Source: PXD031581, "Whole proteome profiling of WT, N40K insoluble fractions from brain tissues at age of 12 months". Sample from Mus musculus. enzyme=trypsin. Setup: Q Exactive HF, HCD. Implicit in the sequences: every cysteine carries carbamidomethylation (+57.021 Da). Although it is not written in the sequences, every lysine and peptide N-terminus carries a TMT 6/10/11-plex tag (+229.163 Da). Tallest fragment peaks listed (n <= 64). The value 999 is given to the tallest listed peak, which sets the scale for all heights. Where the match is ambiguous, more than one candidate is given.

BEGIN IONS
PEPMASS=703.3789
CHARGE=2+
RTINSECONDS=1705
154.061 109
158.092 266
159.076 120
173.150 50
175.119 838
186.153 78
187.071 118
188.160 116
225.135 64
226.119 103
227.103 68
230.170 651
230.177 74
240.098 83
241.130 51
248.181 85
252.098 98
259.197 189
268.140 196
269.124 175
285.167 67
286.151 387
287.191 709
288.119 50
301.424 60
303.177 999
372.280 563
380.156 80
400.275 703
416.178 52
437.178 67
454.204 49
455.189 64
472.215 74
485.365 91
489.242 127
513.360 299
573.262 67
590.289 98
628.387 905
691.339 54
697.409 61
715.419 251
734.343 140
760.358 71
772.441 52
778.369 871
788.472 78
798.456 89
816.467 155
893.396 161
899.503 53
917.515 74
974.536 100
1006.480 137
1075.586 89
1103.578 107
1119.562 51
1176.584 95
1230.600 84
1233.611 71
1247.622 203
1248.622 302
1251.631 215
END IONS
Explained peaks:
- y1+ +R, 175.119
- y2+ +Q, 303.177
- y4+ +GE, 489.242
- y5+ +T, 590.289
- y6+ +T, 691.339
- y7+ +S, 778.369
- y8+ +D, 893.396
- y9+ +I, 1006.480
- y10+ +I, 1119.562
- b1+ +G, 287.191
- b2+ +I, 400.275
- b3+ +I, 513.360
- b4+ +D, 628.387
- b5+ +S, 715.419
- b6+ +T, 816.467
- b7+ +T, 917.515
- b8+ +G, 974.536
- b9+ +E, 1103.578
- y1-NH3+, 158.092
- y2-H2O+, 285.167
- y2-NH3+, 286.151
- y4-NH3+, 472.215
- y5-NH3+, 573.262
- y7-H2O+, 760.358
- b5-H2O+, 697.409
- b6-H2O+, 798.456
- b7-H2O+, 899.503
- a1+, 259.197
- a2+, 372.280
- a3+, 485.365
- a6+, 788.472
- a9+, 1075.586
- int(TG), 159.076
- int(GE), 187.071
- int(TGE), 288.119
- int(TGEQ), 416.178
- tag ion, 230.170
Candidates:
1) GIIDSTTGEQR, 99%
Modifications: only the fixed ones
Share of listed intensity explained: 78%
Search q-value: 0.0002
Organism: Mus musculus
Order taken from the database: none